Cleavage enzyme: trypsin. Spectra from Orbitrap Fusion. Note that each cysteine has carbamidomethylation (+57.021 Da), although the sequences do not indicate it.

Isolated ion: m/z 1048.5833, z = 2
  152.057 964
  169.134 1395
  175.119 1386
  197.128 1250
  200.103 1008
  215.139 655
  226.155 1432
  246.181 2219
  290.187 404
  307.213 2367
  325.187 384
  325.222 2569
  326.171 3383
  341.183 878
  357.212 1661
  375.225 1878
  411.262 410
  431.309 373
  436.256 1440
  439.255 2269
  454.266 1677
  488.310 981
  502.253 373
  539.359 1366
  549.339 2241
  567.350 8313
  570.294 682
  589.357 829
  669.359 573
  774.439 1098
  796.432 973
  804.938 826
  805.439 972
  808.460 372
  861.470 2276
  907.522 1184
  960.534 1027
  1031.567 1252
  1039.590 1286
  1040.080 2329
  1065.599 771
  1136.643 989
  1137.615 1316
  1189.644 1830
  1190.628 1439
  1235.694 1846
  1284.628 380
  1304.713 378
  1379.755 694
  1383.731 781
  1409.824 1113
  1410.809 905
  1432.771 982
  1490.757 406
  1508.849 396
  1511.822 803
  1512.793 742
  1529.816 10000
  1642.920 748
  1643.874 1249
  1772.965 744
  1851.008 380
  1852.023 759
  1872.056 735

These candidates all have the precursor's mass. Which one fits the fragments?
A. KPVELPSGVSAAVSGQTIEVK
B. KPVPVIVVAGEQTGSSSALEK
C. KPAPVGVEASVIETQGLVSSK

KPVELPSGVSAAVSGQTIEVK, listed as A.

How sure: high
Explained peaks:
  169.134 int PV-CO
  197.128 int PV
  215.139 int TI
  226.155 b2
  246.181 y2
  307.213 b3-H2O
  325.222 b3
  326.171 int PVE
  341.183 int PSGV
  357.212 y3-H2O
  375.225 y3
  436.256 b4-H2O
  439.255 int PVEL
  454.266 b4
  488.310 y4
  539.359 a5
  549.339 b5-H2O
  567.350 b5
  589.357 y5
  774.439 y7
  796.432 b17-NH3(2+)
  804.938 b17(2+)
  805.439 b17(2+)+i
  808.460 b8
  861.470 y8
  907.522 b9
  960.534 y9
  1031.567 y10
  1039.590 precursor-H2O(2+)
  1040.080 precursor-NH3(2+)
  1065.599 b11
  1136.643 b12
  1189.644 y12
  1235.694 b13
  1304.713 b14-H2O
  1379.755 b15
  1432.771 y15
  1511.822 y16-H2O
  1512.793 y16-NH3
  1529.816 y16
  1642.920 y17
  1851.008 b19
  1852.023 b19+i